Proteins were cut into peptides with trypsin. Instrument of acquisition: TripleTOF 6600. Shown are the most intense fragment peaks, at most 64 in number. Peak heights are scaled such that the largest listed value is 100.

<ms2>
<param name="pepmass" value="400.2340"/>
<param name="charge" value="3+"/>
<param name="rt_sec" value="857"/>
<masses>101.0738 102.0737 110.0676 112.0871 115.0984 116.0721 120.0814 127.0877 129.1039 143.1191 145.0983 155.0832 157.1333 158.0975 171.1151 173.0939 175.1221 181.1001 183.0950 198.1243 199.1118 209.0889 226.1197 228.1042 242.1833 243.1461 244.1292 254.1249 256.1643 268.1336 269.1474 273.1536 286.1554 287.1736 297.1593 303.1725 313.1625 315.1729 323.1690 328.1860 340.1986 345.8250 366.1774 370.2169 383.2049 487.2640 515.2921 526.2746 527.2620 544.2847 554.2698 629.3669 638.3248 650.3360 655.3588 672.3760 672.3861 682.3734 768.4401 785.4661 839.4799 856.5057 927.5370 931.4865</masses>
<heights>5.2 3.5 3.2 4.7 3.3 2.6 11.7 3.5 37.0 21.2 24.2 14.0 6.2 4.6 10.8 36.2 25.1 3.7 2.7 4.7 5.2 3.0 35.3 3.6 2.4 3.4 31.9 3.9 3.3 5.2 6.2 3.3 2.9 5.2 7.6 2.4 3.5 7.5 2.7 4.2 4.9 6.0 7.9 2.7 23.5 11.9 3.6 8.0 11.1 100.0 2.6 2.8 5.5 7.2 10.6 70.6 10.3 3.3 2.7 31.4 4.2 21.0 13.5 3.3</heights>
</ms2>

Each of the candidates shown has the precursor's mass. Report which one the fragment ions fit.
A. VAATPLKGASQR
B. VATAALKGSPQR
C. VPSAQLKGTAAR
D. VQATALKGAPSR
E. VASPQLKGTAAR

Chosen: B (VATAALKGSPQR).

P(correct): 99%
Interpreted peaks: 175.1221 is y1; 303.1725 is y2; 487.2640 is y4; 544.2847 is y5; 672.3760 is y6; 785.4661 is y7; 856.5057 is y8; 927.5370 is y9; 171.1151 is b2; 286.1554 is y2-NH3; 383.2049 is y3-NH3; 526.2746 is y5-H2O; 527.2620 is y5-NH3; 655.3588 is y6-NH3; 328.1860 is y6-NH3++; 768.4401 is y7-NH3; 839.4799 is y8-NH3; 143.1191 is a2; 145.0983 is internal-AT-CO; 155.0832 is internal-AT-H2O; 173.0939 is internal-AT; 198.1243 is internal-PQ-CO; 226.1197 is internal-PQ; 244.1292 is internal-ATA; 256.1643 is internal-AAL; 112.0871 is imm. R-NH3